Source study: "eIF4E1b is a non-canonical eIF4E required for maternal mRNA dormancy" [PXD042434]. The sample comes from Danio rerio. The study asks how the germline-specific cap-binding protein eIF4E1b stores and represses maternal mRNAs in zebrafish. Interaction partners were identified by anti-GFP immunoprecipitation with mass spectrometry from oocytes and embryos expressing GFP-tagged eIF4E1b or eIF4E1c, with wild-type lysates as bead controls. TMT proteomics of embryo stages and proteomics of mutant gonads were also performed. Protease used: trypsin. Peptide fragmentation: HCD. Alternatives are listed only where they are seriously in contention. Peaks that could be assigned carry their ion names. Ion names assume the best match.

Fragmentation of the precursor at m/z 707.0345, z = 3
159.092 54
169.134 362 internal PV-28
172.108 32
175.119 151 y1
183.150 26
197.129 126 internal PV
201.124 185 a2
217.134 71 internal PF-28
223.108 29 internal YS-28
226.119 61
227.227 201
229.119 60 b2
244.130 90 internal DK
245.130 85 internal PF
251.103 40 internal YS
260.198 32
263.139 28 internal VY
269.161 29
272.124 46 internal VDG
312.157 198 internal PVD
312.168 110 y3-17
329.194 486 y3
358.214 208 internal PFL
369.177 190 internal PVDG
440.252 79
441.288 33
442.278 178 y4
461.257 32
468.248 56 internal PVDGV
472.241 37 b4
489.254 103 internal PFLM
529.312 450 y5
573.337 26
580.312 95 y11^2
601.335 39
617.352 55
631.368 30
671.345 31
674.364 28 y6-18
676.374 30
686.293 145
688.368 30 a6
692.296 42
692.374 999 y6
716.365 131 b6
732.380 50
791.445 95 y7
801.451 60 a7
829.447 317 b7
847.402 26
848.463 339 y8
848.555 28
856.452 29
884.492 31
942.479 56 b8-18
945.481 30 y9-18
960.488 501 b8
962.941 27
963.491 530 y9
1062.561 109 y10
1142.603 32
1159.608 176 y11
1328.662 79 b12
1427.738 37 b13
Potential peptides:
1) DLDKPFLMPVDGVYSIPGR (0.99)
Chemical formula: C97H151N23O28S
Calculated monoisotopic mass: 2118.0820 Da
Error: -0.1 ppm
Matched intensity: 85%
Backbone bonds with an ion: 14 of 18
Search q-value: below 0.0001
Protein: Elongation factor Tu (tufm, Q5BJ17)
Location: 248-266
Observed mass: 2118.082 Da
Stretches of unproven order: D1-L2, D3-K4, P5-F6, P17-G18